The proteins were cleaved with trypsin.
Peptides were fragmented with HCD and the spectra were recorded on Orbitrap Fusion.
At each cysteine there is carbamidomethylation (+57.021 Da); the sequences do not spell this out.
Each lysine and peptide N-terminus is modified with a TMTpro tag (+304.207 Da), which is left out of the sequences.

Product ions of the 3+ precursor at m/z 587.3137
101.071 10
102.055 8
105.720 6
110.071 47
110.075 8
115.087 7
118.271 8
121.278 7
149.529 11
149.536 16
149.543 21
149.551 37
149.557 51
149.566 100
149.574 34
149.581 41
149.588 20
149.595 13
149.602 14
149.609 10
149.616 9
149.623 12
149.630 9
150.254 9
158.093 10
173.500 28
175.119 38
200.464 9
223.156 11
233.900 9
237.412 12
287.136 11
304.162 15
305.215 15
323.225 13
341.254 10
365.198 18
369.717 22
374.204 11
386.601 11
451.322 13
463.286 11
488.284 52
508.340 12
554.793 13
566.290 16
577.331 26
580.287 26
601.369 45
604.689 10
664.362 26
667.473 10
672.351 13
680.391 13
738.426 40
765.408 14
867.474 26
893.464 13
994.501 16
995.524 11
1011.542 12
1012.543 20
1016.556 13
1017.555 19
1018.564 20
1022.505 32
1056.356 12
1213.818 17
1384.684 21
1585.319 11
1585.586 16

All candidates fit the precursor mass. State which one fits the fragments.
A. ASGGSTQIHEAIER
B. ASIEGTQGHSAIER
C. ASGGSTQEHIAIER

Answer C: ASGGSTQEHIAIER. A count of matched b and y ions gives 12 for A, 6 for B and 17 for C.

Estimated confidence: 0.99
Fragment annotation: 101.071: Imm-Q | 102.055: Imm-E | 110.071: Imm-H | 158.093: y1-NH3 | 175.119: y1 | 287.136: y2-NH3 | 304.162: y2 | 305.215: cleaved tag | 369.717: y6 2+ | 463.286: b2 | 488.284: y4 | 577.331: b4 | 580.287: b9 2+ | 601.369: y5 | 664.362: b5 | 672.351: b11 2+ | 738.426: y6 | 765.408: b6 | 867.474: y7 | 893.464: b7 | 995.524: y8 | 1022.505: b8 | 1384.684: y13